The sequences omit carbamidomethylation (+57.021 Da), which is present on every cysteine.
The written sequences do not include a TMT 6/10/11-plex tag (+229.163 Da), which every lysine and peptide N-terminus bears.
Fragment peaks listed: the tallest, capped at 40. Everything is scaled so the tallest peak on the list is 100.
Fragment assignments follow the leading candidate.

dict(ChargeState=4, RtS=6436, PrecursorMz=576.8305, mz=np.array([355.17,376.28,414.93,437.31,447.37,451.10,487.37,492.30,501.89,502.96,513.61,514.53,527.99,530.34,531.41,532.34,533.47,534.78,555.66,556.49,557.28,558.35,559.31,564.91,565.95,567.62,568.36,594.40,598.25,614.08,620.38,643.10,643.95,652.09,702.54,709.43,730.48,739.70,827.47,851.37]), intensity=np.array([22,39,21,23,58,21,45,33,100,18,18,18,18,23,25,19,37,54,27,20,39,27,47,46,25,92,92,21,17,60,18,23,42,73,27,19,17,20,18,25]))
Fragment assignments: y1 +K at 376.28 | y2 +A at 447.37 | y3 +F at 594.40 | y10(2+) at 652.09 | y11(2+) +T at 702.54 | a3 at 533.47
Candidates, best first:
#1 FPSSGPVTPQPTALTFAK, 90%
Mods: only the fixed ones
Chemical formula: C102[13C]8H172N22[15N]2O29
Calculated monoisotopic mass: 2303.2931 Da
Mass error: -0.1 ppm
Backbone bonds with an ion: 5 of 17
Protein: Lipid droplet-regulating VLDL assembly factor AUP1 (AUP1, Q9Y679)
Position in protein: 360-377
Order not shown by the fragments: F1-V7, P9-T15

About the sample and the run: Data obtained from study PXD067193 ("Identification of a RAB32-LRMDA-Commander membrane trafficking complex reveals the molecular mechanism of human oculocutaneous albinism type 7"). The sample comes from Homo sapiens. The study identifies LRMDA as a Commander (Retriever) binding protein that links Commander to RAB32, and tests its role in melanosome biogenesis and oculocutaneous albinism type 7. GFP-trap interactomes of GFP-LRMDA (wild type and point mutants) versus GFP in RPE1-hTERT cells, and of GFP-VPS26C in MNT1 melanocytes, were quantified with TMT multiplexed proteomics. The sample: material: GFP-trap pulldown from cultured cells; treatment: GFP-trap pull-down; method: TMT 10plex, high-pH fractionated, SPS-MS3, Proteome Discoverer result file. The proteins underwent trypsin digestion. Dissociation method: CID. Fragments were measured at unit resolution, so match them within 0.5 m/z.